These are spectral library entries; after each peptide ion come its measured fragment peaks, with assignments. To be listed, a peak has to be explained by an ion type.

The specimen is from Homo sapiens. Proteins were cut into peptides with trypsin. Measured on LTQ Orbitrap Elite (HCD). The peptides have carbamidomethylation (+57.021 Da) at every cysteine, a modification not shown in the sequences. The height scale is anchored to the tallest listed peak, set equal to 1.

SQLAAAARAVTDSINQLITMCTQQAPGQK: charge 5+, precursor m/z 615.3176
129.102  0.113 <y1-H2O>; 133.043  0.294 <immonium C(cam)>; 199.072  0.101 <b2-NH3>; 215.129  0.106 <y4++>; 216.098  1.000 <b2>; 243.108  0.247 <int NQ>; 283.139  0.091 <int PGQ>; 329.181  0.366 <b3>
332.191  0.118 <y3>; 356.193  0.117 <int INQ>; 400.218  0.096 <b4>; 429.246  0.984 <y4>; 471.253  0.140 <b5>; 500.286  0.509 <y5>; 578.301  0.100 <b12++>; 611.318  0.198 <y6-NH3>
612.809  0.109 <b13-H2O++>; 621.821  0.175 <b13++>; 628.336  0.359 <y6>; 735.389  0.107 <b15++>; 739.375  0.172 <y7-NH3>; 756.388  0.235 <y7>; 799.404  0.107 <b16++>; 840.434  0.091 <y8-NH3>
857.447  0.211 <y8>; 915.458  0.090 <y26+++>; 939.540  0.213 <b10>; 1017.478  0.254 <y9>
Estimated confidence: 99%